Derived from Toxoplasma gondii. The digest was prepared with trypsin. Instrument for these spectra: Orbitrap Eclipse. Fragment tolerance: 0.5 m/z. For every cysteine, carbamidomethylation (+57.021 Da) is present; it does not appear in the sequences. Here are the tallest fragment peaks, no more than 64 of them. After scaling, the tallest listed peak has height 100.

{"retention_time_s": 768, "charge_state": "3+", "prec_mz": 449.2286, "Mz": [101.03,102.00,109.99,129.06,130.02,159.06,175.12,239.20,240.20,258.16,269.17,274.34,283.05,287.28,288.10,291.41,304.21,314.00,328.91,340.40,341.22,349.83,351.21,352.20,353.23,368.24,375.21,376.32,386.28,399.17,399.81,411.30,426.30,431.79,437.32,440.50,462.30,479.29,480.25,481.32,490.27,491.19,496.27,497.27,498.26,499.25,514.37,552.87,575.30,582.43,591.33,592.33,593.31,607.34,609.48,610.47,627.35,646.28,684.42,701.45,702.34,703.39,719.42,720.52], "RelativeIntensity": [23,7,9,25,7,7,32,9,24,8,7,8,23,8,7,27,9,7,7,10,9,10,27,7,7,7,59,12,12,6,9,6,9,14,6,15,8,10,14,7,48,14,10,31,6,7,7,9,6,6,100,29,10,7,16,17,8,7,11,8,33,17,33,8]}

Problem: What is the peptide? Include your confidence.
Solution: QKEQLQTDAER
Confidence: 99%

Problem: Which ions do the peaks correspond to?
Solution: y1 at 175.12, y2 at 304.21, y3 at 375.21, y4 at 490.27, y5 at 591.33, y6 at 719.42, y10(2+) at 609.48, b3 at 386.28, b4 at 514.37, b5 at 627.35, b2-H2O at 239.20, b2-NH3 at 240.20, b3-H2O at 368.24, b4-H2O at 496.27, b4-NH3 at 497.27, a1 at 101.03, y3 isotope at 376.32, y4 isotope at 491.19, b4-NH3 isotope at 498.26, y5 isotope at 592.33, y6 isotope at 720.52